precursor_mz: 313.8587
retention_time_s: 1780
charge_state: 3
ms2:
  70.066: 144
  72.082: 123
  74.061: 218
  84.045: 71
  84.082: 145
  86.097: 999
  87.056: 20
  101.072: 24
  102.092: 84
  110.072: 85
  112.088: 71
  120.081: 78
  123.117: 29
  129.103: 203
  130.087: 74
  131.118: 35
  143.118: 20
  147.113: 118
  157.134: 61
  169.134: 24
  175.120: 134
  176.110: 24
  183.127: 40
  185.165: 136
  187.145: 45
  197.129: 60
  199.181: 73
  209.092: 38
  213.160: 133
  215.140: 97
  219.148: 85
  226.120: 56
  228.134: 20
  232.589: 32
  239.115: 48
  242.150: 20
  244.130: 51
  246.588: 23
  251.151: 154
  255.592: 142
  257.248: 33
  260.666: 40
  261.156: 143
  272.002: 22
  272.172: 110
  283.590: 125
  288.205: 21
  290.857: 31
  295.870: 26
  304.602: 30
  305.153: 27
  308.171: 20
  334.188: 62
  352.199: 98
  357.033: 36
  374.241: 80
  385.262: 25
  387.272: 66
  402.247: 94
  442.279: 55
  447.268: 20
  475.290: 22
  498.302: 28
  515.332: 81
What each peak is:
147.113 → y1
74.061 → y1^2
261.156 → y2
374.241 → y3
475.290 → y4
251.151 → b2
352.199 → b3
129.103 → y1-18
130.087 → y1-17
244.130 → y2-17
334.188 → b3-18
447.268 → b4-18
84.082 → imm(K-17)
86.097 → imm(L/I)
87.056 → imm(N)
110.072 → imm(H)
Peptide call: LHTLTLNK (confident)
Mods: none; Chemical formula: C42H74N12O12; Monoisotopic mass: 938.5549 Da; Cleavages seen: 6 of 7; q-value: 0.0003

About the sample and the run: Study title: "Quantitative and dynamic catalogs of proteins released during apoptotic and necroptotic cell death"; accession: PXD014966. Organism(s): Homo sapiens. The protease used was trypsin. For these spectra the fragmentation method was HCD.